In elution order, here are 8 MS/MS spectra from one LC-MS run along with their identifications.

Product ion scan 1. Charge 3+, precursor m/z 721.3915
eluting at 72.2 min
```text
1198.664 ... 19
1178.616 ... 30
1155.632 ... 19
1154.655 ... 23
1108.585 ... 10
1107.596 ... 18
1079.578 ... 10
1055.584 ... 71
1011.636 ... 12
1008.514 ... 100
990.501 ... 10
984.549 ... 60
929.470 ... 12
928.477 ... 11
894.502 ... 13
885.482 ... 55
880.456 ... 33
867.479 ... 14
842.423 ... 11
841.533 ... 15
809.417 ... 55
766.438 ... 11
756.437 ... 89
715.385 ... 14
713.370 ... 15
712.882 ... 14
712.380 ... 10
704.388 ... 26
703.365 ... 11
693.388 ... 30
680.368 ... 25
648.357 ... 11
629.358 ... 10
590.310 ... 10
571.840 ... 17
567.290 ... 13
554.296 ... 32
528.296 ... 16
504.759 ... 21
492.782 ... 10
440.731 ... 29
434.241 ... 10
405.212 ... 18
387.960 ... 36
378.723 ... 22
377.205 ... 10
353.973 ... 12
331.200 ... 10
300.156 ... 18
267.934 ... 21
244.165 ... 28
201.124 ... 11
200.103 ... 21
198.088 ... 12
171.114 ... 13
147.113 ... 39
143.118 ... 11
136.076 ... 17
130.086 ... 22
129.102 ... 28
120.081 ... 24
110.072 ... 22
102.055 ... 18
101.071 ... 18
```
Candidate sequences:
1. (-17.03)-QRVAELEAQVAVEPVRAGEK (firm, 99%)
Annotated peaks: 101.071 -> immonium Q | 102.055 -> immonium E | 129.102 -> y1-H2O | 130.086 -> y1-NH3 | 143.118 -> int. VA-CO | 147.113 -> y1 | 171.114 -> int. VA | 200.103 -> int. AQ | 378.723 -> y7^2+ | 405.212 -> b7^2+ | 434.241 -> y8-H2O^2+ | 440.731 -> b8^2+ | 492.782 -> y9^2+ | 504.759 -> b9^2+ | 528.296 -> y10^2+ | 554.296 -> b10^2+ | 567.290 -> b5 | 680.368 -> b6 | 715.385 -> precursor-H2O^3+ | 756.437 -> y7 | 809.417 -> b7 | 867.479 -> y8-H2O | 880.456 -> b8 | 885.482 -> y8 | 984.549 -> y9 | 990.501 -> b9-H2O | 1008.514 -> b9 | 1055.584 -> y10 | 1154.655 -> y11 | 1178.616 -> b11
Looks chimeric with: LADMGIAIRVASPK, charge 2, m/z 721.42; its peaks: 244.165 -> y2 | 300.156 -> b3 | 331.200 -> y3 | 841.533 -> y8 | 1011.636 -> y10 | 1198.664 -> b12

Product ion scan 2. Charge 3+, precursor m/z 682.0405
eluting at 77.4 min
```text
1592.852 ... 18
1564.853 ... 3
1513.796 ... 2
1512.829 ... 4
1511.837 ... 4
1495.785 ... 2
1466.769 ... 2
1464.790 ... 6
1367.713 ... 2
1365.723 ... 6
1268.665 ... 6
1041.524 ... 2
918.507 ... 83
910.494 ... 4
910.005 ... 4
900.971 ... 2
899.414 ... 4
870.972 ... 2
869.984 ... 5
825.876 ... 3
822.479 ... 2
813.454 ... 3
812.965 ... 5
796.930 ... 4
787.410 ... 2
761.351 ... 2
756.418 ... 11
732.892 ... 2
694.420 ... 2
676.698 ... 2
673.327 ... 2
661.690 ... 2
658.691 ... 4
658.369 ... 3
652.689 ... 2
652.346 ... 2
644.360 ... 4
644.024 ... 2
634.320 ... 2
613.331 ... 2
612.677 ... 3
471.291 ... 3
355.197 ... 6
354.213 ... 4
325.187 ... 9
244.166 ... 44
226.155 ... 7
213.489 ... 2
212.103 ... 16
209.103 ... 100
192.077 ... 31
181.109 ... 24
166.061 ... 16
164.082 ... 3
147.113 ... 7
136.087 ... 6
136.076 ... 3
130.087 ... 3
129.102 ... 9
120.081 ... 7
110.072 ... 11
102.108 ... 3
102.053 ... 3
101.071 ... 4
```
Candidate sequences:
1. AHPNLPILIRECSEVQPK (good, 90%)
Annotated peaks: 101.071 -> immonium Q | 110.072 -> immonium H | 129.102 -> y1-H2O | 130.087 -> y1-NH3 | 147.113 -> y1 | 181.109 -> a2 | 209.103 -> b2 | 212.103 -> int. PN | 226.155 -> y2-H2O | 244.166 -> y2 | 325.187 -> int. PNL | 354.213 -> y3-H2O | 355.197 -> y3-NH3 | 471.291 -> y4 | 612.677 -> y16^3+ | 756.418 -> y13^2+ | 787.410 -> b14^2+ | 812.965 -> y14^2+ | 869.984 -> y15^2+ | 900.971 -> b16^2+ | 918.507 -> y16^2+ | 1511.837 -> y13 | 1512.829 -> y13 isotope

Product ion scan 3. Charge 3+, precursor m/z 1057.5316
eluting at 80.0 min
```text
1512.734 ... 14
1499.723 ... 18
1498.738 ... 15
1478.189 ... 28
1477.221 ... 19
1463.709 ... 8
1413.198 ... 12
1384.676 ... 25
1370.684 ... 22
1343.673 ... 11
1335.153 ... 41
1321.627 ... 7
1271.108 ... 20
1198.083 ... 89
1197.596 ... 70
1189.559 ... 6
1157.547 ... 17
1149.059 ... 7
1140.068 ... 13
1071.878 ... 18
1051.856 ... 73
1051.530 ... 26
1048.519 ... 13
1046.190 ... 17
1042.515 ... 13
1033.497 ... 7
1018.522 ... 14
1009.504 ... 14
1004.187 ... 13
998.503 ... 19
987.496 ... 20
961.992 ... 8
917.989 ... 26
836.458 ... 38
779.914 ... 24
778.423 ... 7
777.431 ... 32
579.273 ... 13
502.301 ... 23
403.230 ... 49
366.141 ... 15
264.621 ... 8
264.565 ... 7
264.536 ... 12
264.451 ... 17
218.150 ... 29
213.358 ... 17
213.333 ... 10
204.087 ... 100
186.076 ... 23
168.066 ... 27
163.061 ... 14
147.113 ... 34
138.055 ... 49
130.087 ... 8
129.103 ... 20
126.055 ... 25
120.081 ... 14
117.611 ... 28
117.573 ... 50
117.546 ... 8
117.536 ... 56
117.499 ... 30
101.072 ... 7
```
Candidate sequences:
1. GICFIRTSRPENAIIYSNNEDFQVGQAK (good, 90%)
Annotated peaks: 101.072 -> immonium Q | 120.081 -> immonium F | 129.103 -> y1-H2O | 130.087 -> y1-NH3 | 147.113 -> y1 | 218.150 -> y2 | 403.230 -> y4 | 502.301 -> y5 | 777.431 -> y7 | 779.914 -> b14^2+ | 836.458 -> b15^2+ | 917.989 -> b16^2+ | 1009.504 -> b18-H2O^2+ | 1018.522 -> b18^2+ | 1051.530 -> precursor-H2O^3+ | 1051.856 -> precursor-NH3^3+ | 1140.068 -> b20^2+ | 1197.596 -> b21^2+ | 1271.108 -> b22^2+ | 1335.153 -> b23^2+ | 1384.676 -> b24^2+ | 1413.198 -> b25^2+ | 1477.221 -> b26^2+ | 1512.734 -> b27^2+

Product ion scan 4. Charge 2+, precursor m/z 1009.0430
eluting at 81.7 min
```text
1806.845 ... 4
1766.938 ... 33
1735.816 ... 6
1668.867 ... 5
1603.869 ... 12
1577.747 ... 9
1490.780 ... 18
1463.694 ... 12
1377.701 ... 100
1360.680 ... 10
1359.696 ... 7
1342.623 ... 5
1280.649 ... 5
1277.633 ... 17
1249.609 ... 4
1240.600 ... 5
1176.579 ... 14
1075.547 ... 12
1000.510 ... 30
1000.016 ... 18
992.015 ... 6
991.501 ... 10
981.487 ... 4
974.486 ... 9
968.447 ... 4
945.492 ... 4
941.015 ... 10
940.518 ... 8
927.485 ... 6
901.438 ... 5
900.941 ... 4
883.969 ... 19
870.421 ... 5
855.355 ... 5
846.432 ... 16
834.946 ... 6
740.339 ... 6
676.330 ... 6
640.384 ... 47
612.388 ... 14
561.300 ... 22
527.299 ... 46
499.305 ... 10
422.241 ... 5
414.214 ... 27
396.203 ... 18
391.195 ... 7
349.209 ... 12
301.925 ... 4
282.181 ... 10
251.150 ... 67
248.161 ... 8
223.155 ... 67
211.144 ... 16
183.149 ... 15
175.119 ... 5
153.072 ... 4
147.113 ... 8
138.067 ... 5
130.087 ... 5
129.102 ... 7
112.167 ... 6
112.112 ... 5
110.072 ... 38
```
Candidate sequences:
1. HIYLLPSGRINMCGLTTK (firm, 99%)
Annotated peaks: 110.072 -> immonium H | 129.102 -> y1-H2O | 130.087 -> y1-NH3 | 147.113 -> y1 | 183.149 -> int. LP-CO | 211.144 -> int. LP | 223.155 -> a2 | 248.161 -> y2 | 251.150 -> b2 | 349.209 -> y3 | 396.203 -> b3-H2O | 414.214 -> b3 | 499.305 -> a4 | 527.299 -> b4 | 612.388 -> a5 | 640.384 -> b5 | 834.946 -> b15^2+ | 883.969 -> y16^2+ | 940.518 -> y17^2+ | 941.015 -> y17^2+ isotope | 1176.579 -> y11-NH3 | 1280.649 -> y12 | 1359.696 -> y13-H2O | 1360.680 -> y13-NH3 | 1377.701 -> y13 | 1490.780 -> y14 | 1603.869 -> y15 | 1668.867 -> b15 | 1766.938 -> y16

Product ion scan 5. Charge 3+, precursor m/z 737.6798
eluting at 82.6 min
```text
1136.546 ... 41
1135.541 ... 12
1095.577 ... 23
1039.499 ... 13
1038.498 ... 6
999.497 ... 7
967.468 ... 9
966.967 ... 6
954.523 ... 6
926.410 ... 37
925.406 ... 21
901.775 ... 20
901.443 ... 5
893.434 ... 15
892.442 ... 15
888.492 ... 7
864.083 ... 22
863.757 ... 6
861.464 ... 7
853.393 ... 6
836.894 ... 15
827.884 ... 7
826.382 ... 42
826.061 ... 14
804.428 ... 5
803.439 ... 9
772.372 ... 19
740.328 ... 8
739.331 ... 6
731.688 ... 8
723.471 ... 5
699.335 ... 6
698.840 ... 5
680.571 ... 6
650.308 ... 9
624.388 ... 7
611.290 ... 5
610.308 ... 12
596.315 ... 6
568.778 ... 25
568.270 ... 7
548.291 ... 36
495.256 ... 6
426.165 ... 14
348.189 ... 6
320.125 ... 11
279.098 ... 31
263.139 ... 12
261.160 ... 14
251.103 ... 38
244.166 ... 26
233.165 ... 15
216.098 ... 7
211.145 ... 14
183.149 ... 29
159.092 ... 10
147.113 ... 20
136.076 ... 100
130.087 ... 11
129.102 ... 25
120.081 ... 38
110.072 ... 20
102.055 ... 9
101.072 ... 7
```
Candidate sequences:
1. DYFLEFEGDPHCLRDVQK (good, 90%)
Annotated peaks: 101.072 -> immonium Q | 102.055 -> immonium E | 110.072 -> immonium H | 120.081 -> immonium F | 129.102 -> y1-H2O | 130.087 -> y1-NH3 | 136.076 -> immonium Y | 147.113 -> y1 | 233.165 -> int. FL-CO | 251.103 -> a2 | 261.160 -> int. FL | 279.098 -> b2 | 426.165 -> b3 | 548.291 -> y9^2+ | 698.840 -> y12^2+ | 699.335 -> y17^3+ | 772.372 -> y13^2+ | 827.884 -> y14-H2O^2+ | 836.894 -> y14^2+ | 861.464 -> y7 | 893.434 -> y15^2+ | 966.967 -> y16^2+ | 967.468 -> y16^2+ isotope | 1039.499 -> y17-H2O^2+ | 1095.577 -> y9
Looks chimeric with: SSYPIWEDFNSK, charge 2, m/z 736.84; its peaks: 348.189 -> y3 | 495.256 -> y4 | 739.331 -> y6 | 925.406 -> y7 | 1038.498 -> y8 | 1135.541 -> y9

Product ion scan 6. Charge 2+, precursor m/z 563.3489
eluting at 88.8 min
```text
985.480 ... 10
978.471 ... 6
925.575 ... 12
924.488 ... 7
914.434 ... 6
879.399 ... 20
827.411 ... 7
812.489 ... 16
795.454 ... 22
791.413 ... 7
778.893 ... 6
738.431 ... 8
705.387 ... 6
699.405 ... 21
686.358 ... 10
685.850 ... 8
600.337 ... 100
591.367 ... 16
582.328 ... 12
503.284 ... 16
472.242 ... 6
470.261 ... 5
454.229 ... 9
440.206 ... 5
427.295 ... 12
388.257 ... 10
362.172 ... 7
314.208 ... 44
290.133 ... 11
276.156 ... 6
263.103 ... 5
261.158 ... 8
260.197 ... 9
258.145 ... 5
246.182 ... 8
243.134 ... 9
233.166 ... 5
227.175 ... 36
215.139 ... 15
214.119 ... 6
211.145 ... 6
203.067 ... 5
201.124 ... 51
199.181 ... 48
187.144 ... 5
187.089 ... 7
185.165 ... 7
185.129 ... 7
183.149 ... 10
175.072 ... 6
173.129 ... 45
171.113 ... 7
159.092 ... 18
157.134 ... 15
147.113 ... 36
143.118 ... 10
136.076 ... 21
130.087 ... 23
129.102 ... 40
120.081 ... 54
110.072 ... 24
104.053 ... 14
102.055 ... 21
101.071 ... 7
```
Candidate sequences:
1. TVILGLPAVDK (good, 90%)
Annotated peaks: 129.102 -> y1-H2O | 130.087 -> y1-NH3 | 147.113 -> y1 | 173.129 -> a2 | 201.124 -> b2 | 314.208 -> b3 | 427.295 -> b4 | 699.405 -> y7 | 812.489 -> y8 | 925.575 -> y9

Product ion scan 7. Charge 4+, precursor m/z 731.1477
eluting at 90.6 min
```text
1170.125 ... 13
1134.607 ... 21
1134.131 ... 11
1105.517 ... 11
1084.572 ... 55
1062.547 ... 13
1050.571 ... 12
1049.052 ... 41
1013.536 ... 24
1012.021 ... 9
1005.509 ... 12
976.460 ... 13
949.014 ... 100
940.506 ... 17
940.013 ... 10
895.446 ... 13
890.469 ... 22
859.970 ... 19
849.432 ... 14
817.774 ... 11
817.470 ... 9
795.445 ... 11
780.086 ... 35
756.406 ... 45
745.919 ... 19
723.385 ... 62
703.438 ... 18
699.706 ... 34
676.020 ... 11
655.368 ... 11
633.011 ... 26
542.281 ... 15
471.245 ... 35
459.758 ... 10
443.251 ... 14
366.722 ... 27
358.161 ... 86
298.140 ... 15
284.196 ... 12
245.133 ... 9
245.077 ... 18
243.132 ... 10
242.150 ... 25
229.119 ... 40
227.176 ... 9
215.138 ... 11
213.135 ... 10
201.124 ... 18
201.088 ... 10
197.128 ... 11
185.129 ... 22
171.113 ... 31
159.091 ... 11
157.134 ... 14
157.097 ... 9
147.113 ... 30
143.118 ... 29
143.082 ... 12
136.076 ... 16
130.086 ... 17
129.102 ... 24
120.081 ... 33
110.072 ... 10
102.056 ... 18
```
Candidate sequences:
1. LDEILAVAAEPTLRPDIADADSRAATVK (good, 90%)
Annotated peaks: 102.056 -> immonium E | 129.102 -> y1-H2O | 130.086 -> y1-NH3 | 143.082 -> int. AA | 143.118 -> int. AV-CO | 147.113 -> y1 | 157.134 -> int. LA-CO | 171.113 -> int. AV | 185.129 -> int. LA | 197.128 -> int. TL-H2O | 201.088 -> int. AE | 201.124 -> a2 | 215.138 -> int. TL | 227.176 -> int. IL | 229.119 -> b2 | 242.150 -> int. AVA | 243.132 -> int. EI | 245.077 -> int. DE | 284.196 -> int. LAV | 298.140 -> int. AEP | 358.161 -> b3 | 366.722 -> y7^2+ | 443.251 -> a4 | 459.758 -> y9^2+ | 471.245 -> b4 | 633.011 -> y18^3+ | 655.368 -> b6 | 676.020 -> y19^3+ | 699.706 -> y20^3+ | 723.385 -> y21^3+ | 756.406 -> y22^3+ | 780.086 -> y23^3+ | 795.445 -> b15^2+ | 817.774 -> y24^3+ | 940.013 -> y18-H2O^2+ | 940.506 -> y18-NH3^2+ | 949.014 -> y18^2+ | 1013.536 -> y19^2+ | 1049.052 -> y20^2+ | 1084.572 -> y21^2+

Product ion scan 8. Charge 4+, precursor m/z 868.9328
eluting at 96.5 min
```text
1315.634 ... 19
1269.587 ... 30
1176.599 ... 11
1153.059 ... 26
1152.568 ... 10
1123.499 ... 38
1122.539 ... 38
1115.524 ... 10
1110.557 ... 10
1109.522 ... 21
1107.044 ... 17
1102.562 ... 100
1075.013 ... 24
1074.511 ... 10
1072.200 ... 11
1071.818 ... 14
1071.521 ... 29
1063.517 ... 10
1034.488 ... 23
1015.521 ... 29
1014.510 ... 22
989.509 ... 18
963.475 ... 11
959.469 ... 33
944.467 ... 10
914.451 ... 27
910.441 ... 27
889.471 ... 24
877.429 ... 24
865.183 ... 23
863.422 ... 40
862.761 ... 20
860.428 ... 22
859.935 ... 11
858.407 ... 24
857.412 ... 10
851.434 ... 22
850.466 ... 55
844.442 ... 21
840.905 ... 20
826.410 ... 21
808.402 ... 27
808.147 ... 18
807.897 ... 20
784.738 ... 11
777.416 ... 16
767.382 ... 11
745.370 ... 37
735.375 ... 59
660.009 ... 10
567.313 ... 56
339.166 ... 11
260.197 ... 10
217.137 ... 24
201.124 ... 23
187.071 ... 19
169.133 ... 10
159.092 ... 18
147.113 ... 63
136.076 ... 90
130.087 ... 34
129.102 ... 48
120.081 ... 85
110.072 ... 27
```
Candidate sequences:
1. IMYSHLVDYFPEYDGPQRDAQAAREFILK (good, 90%)
Annotated peaks: 110.072 -> immonium H | 120.081 -> immonium F | 129.102 -> y1-H2O | 130.087 -> y1-NH3 | 136.076 -> immonium Y | 147.113 -> y1 | 187.071 -> int. DA | 217.137 -> a2 | 260.197 -> y2 | 567.313 -> y15^3+ | 660.009 -> y17^3+ | 735.375 -> y19^3+ | 745.370 -> b6 | 807.897 -> y27^4+ | 808.147 -> y27^4+ isotope | 808.402 -> y27^4+ 2nd isotope | 844.442 -> b7 | 850.466 -> y15^2+ | 959.469 -> b8 | 989.509 -> y17^2+ | 1102.562 -> y19^2+ | 1109.522 -> b28^3+ | 1122.539 -> b9 | 1269.587 -> b10

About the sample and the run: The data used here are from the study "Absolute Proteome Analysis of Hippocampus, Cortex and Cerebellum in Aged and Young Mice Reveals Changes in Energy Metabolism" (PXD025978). The sample under study is from Mus musculus. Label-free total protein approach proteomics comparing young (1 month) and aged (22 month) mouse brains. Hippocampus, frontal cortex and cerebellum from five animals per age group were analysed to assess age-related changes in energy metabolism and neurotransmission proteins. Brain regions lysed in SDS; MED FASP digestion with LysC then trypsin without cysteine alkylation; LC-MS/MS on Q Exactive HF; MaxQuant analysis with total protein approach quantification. Sample conditions: strain: C57BL/10J; extract: SDS lysate, MED FASP LysC and trypsin digest. Protease used: trypsin. Fragment spectra were generated by HCD and measured on Q Exactive HF.